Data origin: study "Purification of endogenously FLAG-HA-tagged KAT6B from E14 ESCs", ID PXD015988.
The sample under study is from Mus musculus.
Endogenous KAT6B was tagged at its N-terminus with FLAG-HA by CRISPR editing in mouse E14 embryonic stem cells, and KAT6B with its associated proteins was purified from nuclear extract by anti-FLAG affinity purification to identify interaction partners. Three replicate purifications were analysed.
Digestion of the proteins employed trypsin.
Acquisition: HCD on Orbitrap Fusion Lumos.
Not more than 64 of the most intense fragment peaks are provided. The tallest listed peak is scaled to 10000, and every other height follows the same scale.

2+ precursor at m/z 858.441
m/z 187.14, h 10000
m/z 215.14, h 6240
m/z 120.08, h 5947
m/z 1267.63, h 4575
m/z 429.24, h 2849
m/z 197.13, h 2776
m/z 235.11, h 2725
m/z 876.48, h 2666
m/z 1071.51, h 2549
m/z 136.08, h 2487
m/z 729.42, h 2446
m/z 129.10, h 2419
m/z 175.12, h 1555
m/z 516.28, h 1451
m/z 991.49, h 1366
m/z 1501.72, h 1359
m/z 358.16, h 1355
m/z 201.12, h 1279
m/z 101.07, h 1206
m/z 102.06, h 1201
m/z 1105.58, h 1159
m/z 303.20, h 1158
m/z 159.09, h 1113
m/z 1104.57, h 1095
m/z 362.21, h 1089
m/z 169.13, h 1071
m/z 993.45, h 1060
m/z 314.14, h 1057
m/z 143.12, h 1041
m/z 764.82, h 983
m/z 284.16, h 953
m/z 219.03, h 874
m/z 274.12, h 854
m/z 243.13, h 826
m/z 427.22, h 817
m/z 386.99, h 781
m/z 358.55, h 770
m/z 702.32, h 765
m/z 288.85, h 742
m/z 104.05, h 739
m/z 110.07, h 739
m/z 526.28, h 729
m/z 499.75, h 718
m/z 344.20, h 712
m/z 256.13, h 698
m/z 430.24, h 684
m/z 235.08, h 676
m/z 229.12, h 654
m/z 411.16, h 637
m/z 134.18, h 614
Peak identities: y4 429.24, y5 +S 516.28, y9 1071.51, y11 +PV 1267.63, y13 +FS 1501.72, b2 +TI 215.14, b3 +F 362.21, y1-H2O 129.10, b2-H2O 197.13, b3-H2O 344.20, a2 187.14, internal-FS 235.11, internal-SPA 256.13, internal-SPV 284.16, immonium F 120.08
Ranked matches:
#1 TIFSPVFNFFSPANK | 90%
Molecular formula: C84H118N18O21
Share of listed intensity explained: 55%
Bonds covered: 6 of 14
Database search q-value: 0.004
Precursor neutral mass: 1714.867 Da
Cleavage: one end was not made by the enzyme
Residues whose order the peaks leave open: T1-I2, P5-V6, F7-F10, P12-K15